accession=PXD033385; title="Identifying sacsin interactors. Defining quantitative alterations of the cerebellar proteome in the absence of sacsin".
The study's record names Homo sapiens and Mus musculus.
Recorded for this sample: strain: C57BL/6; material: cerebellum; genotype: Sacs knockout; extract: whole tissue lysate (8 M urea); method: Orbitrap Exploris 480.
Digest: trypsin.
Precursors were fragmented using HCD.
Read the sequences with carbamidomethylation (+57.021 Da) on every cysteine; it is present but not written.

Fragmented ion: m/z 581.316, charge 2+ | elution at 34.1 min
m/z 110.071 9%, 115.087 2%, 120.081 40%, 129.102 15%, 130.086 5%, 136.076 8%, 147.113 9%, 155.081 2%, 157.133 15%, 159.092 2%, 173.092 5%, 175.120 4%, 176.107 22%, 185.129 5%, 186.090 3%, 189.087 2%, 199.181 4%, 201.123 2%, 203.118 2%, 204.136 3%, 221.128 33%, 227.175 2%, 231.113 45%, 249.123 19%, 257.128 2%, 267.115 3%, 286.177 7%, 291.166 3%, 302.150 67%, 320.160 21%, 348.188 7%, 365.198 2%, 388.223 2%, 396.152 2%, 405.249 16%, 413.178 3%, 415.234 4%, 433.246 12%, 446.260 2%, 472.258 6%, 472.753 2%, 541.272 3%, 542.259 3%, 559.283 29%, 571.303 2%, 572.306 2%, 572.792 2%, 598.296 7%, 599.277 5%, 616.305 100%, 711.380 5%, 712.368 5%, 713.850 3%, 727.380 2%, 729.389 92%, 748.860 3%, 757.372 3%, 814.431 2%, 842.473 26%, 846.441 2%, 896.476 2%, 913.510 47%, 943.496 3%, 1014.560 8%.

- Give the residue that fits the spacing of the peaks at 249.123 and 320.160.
  They sit 71.037 apart, and that matches alanine (A) (residue mass 71.037).

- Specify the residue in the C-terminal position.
  K, lysine.

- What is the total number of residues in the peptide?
  Number of residues: 12.

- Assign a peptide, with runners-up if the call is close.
  FTAIIGPNGSGK
Reliability: 0.99

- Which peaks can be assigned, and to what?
  120.08  immonium F
129.10  y1-H2O+
130.09  y1-NH3+
147.11  y1+
155.08  int. GP
157.13  int. AI-CO
173.09  int. TA
185.13  int. AI
199.18  int. II-CO
204.14  y2+
221.13  a2+
227.18  int. II
231.11  b2-H2O+
249.12  b2+
286.18  int. TAI
291.17  y3+
302.15  b3-H2O+
320.16  b3+
348.19  y4+
365.20  y8++
405.25  a4+
413.18  int. PNGSG
415.23  b4-H2O+
433.25  b4+
541.27  y6-H2O+
542.26  y6-NH3+
559.28  y6+
572.31  precursor-H2O++
598.30  y7-H2O+
599.28  y7-NH3+
616.31  y7+
711.38  y8-H2O+
712.37  y8-NH3+
729.39  y8+
842.47  y9+
896.48  y10-NH3+
913.51  y10+
1014.56  y11+

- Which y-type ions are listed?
  y1, y2, y3, y4, y6, y7, y8, y9, y10 and y11.